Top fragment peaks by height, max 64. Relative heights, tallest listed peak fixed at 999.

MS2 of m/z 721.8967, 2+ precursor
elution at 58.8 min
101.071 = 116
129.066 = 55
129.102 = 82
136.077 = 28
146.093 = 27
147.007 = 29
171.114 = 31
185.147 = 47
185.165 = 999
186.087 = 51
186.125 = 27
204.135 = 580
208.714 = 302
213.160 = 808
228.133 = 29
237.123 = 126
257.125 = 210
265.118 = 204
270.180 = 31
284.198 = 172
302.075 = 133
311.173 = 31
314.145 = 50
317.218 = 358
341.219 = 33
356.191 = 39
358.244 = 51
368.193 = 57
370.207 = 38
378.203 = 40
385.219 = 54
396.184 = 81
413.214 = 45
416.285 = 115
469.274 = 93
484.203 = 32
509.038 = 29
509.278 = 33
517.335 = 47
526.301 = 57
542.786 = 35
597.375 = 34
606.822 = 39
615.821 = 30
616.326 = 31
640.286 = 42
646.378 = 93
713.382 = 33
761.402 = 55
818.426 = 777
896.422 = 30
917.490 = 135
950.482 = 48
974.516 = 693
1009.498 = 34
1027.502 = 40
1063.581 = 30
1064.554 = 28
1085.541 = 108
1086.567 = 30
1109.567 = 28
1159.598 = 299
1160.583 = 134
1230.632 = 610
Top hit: LVAGQGVGDETVIGK (secure, 99%)
Monoisotopic mass: 1441.7777 Da | Matched intensity: 80% | Bonds covered: 12 of 14 | Protein match: Pyruvate kinase (BSQ49_06445, A0A3Q8CXL4) | Organism: Liquorilactobacillus hordei | Observed mass: 1441.779 Da | Residues whose order the peaks leave open: L1-V2, G14-K15
Peak identities: 204.135 -> y2 | 317.218 -> y3 | 416.285 -> y4 | 517.335 -> y5 | 646.378 -> y6 | 761.402 -> y7 | 818.426 -> y8 | 917.490 -> y9 | 974.516 -> y10 | 1159.598 -> y12 | 1230.632 -> y13 | 615.821 -> y13^2 | 213.160 -> b2 | 284.198 -> b3 | 341.219 -> b4 | 469.274 -> b5 | 526.301 -> b6 | 1027.502 -> b11 | 129.102 -> y1-H2O | 186.125 -> y2-H2O | 1085.541 -> y11-NH3 | 542.786 -> y11-H2O^2 | 606.822 -> y13-H2O^2 | 509.278 -> b6-NH3 | 1009.498 -> b11-H2O | 185.165 -> a2 | 713.382 -> prec-NH3^2 | 129.066 -> internal AG | 171.114 -> internal VA | 186.087 -> internal GQ | 228.133 -> internal VAG | 257.125 -> internal AGQ | 270.180 -> internal VIG | 314.145 -> internal AGQG | 356.191 -> internal VAGQ | 101.071 -> Imm-Q | 616.326 -> y13^2+i

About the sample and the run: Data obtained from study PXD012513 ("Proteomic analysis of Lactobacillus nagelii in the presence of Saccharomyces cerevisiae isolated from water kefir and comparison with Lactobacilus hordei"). The sample was digested using trypsin. Instrument used: Q Exactive HF. Fragmentation used: HCD.